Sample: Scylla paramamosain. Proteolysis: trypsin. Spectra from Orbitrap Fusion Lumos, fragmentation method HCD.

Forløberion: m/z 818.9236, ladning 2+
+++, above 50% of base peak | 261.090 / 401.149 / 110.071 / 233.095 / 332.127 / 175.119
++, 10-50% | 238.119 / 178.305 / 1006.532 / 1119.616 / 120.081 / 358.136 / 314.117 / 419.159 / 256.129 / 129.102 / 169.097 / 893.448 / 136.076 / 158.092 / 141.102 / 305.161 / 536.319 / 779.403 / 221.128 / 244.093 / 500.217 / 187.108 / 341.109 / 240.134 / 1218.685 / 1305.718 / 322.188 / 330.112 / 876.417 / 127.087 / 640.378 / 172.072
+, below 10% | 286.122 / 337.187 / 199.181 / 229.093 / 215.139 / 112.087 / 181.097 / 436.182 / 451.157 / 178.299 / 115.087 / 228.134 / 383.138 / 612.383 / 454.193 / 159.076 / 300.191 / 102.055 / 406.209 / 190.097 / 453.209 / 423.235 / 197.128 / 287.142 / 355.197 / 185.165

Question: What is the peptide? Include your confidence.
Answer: {"M(+15.99)P(+15.99)ASVIINGGELTFR": "90%"}

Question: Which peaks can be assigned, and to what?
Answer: imm. E at 102.055 | imm. R-NH3 at 112.087 | imm. F at 120.081 | y_1-NH3 at 158.092 | int(AS) at 159.076 | int(SV-H2O) at 169.097 | int(NG) at 172.072 | y_1 at 175.119 | int(SV) at 187.108 | int(LT-H2O) at 197.128 | int(LT) at 215.139 | int(IN) at 228.134 | int(NGG) at 229.093 | a_2 at 233.095 | int(GGE) at 244.093 | b_2 at 261.090 | int(SVI) at 300.191 | y_2-NH3 at 305.161 | b_3-H2O at 314.117 | y_2 at 322.188 | b_3 at 332.127 | int(NGGE) at 358.136 | b_4-H2O at 401.149 | y_3-NH3 at 406.209 | b_4 at 419.159 | y_3 at 423.235 | b_5-H2O at 500.217 | y_4 at 536.319 | y_7 at 779.403 | y_8-NH3 at 876.417 | y_8 at 893.448 | y_9 at 1006.532 | y_10 at 1119.616 | y_11 at 1218.685 | y_12 at 1305.718

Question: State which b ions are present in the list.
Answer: b2, b3 and b4.

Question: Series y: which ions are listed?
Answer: y1, y2, y3, y4, y7, y8, y9, y10, y11 and y12.

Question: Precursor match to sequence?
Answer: The computed m/z is 818.9218; the error is therefore +2.2 ppm.